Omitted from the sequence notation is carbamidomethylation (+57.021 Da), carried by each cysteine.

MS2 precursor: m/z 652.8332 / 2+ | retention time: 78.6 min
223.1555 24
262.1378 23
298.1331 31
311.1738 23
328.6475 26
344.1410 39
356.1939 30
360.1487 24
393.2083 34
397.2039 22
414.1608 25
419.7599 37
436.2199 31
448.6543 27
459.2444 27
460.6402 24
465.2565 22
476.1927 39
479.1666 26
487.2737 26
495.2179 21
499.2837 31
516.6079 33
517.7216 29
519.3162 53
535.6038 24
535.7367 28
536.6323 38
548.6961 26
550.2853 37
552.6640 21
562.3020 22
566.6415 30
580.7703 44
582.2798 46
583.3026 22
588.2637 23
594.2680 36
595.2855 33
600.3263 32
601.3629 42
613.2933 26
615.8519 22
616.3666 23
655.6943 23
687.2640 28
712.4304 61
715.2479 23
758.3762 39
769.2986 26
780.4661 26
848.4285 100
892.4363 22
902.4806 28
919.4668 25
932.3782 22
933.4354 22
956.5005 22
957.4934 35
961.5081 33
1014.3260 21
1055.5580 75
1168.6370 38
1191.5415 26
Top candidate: LDDLFMIFYK
How sure: 60%
Peak annotations:
- 344.1410: b3
- 848.4285: b7
- 961.5081: y7

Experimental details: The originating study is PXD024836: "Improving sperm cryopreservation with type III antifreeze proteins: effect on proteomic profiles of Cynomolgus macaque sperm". Protease used: trypsin. The mass spectrometer used for acquisition was timsTOF Pro.